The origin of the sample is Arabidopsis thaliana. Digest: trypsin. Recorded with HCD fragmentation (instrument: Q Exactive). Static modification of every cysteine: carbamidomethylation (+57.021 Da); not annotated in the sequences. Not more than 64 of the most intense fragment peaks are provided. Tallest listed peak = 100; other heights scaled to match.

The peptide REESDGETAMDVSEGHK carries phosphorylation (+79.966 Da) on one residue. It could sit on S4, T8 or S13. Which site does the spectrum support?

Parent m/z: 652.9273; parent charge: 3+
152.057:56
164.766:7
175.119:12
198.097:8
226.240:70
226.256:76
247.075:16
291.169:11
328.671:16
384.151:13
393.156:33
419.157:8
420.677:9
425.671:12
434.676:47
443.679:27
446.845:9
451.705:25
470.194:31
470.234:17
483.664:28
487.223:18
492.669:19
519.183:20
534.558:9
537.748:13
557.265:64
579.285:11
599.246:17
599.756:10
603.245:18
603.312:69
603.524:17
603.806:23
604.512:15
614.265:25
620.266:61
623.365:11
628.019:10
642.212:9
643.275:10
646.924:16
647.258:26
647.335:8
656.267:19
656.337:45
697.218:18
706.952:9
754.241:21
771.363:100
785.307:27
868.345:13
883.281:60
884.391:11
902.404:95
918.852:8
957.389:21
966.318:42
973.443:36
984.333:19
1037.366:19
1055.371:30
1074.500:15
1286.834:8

ion(s): b5 at 697.218, b6 at 754.241 and b7 at 883.281 | fits: S4 | does not fit: T8. With the modification on S4 there is a fit to y5 at 557.265, y7 at 771.363 and y8 at 902.404; with it on S13 there is not. REES(+79.97)DGETAMDVSEGHK, with S4 as the site.

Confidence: 0.99
Peak annotations: int(MD) = 247.075; y6²⁺ = 328.671; b7-H3PO4²⁺ = 393.156; int(TAMD) = 419.157; b8-H3PO4²⁺ = 443.679; y8²⁺ = 451.705; y4 = 470.234; b8-H2O²⁺ = 483.664; y9²⁺ = 487.223; b8²⁺ = 492.669; b9-H2O²⁺ = 519.183; y10²⁺ = 537.748; y5 = 557.265; b5-H3PO4 = 599.246; p-H3PO4³⁺ = 620.266; b11-H2O²⁺ = 642.212; p-H2O³⁺ = 646.924; p-NH3³⁺ = 647.258; b6-H3PO4 = 656.267; y6 = 656.337; b5 = 697.218; b6 = 754.241; y7 = 771.363; b7-H3PO4 = 785.307; b7 = 883.281; y8-H2O = 884.391; y8 = 902.404; b9-H3PO4 = 957.389; b8-H2O = 966.318; y9 = 973.443; b8 = 984.333; b9-H2O = 1037.366; b9 = 1055.371; y10 = 1074.500